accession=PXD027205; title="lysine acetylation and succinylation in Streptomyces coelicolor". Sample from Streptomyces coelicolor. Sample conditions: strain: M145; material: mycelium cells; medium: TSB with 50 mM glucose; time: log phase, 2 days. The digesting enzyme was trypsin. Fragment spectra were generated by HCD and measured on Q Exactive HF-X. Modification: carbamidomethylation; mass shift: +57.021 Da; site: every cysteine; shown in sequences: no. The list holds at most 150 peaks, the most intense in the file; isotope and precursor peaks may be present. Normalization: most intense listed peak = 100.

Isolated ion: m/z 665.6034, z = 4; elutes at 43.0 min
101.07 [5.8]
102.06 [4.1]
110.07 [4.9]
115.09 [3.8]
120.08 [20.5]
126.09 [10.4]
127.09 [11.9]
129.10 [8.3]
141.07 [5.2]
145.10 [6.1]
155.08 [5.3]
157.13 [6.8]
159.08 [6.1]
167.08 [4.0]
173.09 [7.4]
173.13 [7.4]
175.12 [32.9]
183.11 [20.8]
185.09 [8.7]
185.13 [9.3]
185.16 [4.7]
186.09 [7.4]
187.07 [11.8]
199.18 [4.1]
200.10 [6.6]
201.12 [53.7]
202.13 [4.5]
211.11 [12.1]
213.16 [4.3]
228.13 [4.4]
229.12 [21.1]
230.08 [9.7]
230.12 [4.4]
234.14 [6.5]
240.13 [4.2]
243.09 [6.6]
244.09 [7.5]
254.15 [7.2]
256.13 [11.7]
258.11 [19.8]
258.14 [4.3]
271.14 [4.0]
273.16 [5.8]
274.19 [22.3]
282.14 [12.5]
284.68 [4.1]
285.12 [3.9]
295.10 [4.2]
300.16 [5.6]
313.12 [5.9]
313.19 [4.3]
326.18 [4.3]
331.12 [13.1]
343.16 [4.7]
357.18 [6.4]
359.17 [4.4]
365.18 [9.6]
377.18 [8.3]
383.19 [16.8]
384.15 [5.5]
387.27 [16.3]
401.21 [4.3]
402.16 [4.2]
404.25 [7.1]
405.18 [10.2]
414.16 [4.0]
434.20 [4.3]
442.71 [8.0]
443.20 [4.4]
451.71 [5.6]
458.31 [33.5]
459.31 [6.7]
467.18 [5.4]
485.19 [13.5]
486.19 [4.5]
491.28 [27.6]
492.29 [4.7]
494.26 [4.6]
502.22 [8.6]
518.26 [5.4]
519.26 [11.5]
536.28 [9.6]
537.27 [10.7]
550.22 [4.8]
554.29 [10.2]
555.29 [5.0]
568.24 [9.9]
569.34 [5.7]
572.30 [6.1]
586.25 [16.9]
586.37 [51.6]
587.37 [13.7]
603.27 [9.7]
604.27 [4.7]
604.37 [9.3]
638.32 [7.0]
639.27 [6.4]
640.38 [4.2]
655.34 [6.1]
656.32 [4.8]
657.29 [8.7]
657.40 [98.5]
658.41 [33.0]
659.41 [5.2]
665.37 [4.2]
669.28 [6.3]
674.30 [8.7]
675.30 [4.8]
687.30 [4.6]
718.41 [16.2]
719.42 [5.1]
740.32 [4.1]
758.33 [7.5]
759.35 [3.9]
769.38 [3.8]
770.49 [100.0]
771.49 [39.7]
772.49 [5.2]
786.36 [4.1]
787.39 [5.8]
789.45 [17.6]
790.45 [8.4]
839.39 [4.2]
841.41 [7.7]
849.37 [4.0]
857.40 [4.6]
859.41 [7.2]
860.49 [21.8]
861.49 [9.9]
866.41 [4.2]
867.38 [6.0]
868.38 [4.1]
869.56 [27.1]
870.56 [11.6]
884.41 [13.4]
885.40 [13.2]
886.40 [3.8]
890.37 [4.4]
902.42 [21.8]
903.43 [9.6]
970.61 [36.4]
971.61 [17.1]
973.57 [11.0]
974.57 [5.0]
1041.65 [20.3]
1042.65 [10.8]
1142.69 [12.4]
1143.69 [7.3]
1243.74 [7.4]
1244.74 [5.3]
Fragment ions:
mz,ion
175.12,y1 +R
274.19,y2 +V
387.27,y3 +L
458.31,y4 +A
586.37,y5 +Q
657.40,y6 +A
770.49,y7 +L
869.56,y8 +V
970.61,y9 +T
1041.65,y10 +A
1142.69,y11 +T
1243.74,y12 +T
229.12,b2 +EV
300.16,b3 +A
572.30,b5 +TK[+43.0058]
787.39,b7 +TN
902.42,b8 +D
451.71,b8++
569.34,y5-NH3
640.38,y6-NH3
211.11,b2-H2O
282.14,b3-H2O
383.19,b4-H2O
554.29,b5-H2O
655.34,b6-H2O
769.38,b7-H2O
884.41,b8-H2O
885.40,b8-NH3
442.71,b8-H2O++
443.20,b8-NH3++
102.06,a1
201.12,a2
141.07,internal-GT-H2O
145.10,internal-AT-CO
155.08,internal-AT-H2O
157.13,internal-IA-CO
159.08,internal-GT
173.09,internal-AT
185.13,internal-IA
185.16,internal-VL-CO
200.10,internal-AQ
213.16,internal-VL
230.08,internal-ND
244.09,internal-AGD
271.14,internal-AQA
273.16,internal-TK[+43.0058]
313.12,internal-TND-H2O
313.19,internal-LAQ
331.12,internal-TND
343.16,internal-NDI
357.18,internal-DIAG
502.22,internal-K[+43.0058]TND
101.07,imm. Q
202.13,a2 isotope
459.31,y4 isotope
587.37,y5 isotope
658.41,y6 isotope
659.41,y6 2nd isotope
771.49,y7 isotope
870.56,y8 isotope
886.40,b8-NH3 isotope
903.43,b8 isotope
971.61,y9 isotope
1042.65,y10 isotope
1143.69,y11 isotope
1244.74,y12 isotope
Peptide candidates:
1. EVATK[+43.0058]TNDIAGDGTTTATVLAQALVR (fairly confident)
Formula: C111H191N33O42 | Precursor mass error: +0.8 ppm | Protein: Chaperonin GroEL 1 (groEL1, P40171) | Location: 75-100 | Measured neutral mass: 2658.384 Da